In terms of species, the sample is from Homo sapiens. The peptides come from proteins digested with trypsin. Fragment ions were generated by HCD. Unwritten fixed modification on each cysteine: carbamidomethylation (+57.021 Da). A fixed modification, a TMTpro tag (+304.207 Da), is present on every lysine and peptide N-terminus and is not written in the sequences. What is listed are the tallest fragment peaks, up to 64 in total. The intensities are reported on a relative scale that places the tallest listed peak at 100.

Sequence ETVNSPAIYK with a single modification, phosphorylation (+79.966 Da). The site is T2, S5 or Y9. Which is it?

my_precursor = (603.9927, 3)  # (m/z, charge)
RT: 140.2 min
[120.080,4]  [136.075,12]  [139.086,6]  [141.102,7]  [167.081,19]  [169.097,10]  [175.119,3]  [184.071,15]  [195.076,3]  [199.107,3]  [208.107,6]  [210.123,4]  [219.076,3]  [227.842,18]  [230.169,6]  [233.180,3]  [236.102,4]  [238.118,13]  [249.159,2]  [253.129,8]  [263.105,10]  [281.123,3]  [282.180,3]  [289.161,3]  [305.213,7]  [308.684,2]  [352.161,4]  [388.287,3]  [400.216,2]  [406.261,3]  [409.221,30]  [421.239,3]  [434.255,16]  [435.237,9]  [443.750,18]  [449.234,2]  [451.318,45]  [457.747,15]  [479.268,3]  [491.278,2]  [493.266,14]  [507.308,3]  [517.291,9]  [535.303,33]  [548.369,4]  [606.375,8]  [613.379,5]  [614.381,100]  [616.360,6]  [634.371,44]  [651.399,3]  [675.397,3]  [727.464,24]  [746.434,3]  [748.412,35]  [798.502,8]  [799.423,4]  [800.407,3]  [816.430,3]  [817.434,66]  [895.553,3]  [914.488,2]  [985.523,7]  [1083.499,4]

The peptide is ETVNS(ph)PAIYK, with the modification on S5. There is a fit between b2 at 535.303, b3 at 634.371 and b4 at 748.412 and S5, and none between b2 at 535.303, b3 at 634.371 and b4 at 748.412 and T2. It is S5, and not Y9, that fits y2 at 614.381, y3 at 727.464 and y4 at 798.502.

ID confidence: secure, 99%
Assignments:
136.075  immonium Y
141.102  int PA-CO
169.097  int PA
282.180  int PAI
305.213  tag ion
406.261  a1
434.255  b1
451.318  y1
507.308  a2
517.291  b2-H2O
535.303  b2
606.375  a3
614.381  y2
616.360  b3-H2O
634.371  b3
727.464  y3
748.412  b4
798.502  y4
817.434  b5-H3PO4
895.553  y5
914.488  b6-H3PO4
985.523  b7-H3PO4
1083.499  b7